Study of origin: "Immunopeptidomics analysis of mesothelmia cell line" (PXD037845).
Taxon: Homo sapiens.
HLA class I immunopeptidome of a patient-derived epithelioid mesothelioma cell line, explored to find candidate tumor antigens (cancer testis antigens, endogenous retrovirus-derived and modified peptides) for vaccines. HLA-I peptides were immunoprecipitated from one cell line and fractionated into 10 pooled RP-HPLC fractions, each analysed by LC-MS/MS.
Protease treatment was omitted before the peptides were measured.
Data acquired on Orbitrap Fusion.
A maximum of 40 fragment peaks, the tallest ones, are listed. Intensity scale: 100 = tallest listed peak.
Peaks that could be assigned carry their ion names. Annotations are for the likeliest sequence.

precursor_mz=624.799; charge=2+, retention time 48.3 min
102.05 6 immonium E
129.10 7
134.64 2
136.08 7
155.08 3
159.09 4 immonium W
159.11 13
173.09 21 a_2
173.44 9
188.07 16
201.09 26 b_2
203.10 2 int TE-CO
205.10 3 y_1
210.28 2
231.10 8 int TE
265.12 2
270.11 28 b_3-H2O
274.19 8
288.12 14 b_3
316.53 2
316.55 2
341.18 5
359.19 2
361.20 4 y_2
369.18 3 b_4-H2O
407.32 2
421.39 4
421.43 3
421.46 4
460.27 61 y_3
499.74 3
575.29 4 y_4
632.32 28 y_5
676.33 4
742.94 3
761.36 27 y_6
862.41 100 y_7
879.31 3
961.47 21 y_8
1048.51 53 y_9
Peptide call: AESVTEGDVRW (prob. 0.99)
PTMs: none | Chemical formula: C53H81N15O20 | Share of listed intensity explained: 79% | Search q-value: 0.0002 | Species: Homo sapiens | Precursor neutral mass: 1247.583 Da | Order not shown by the fragments: A1-E2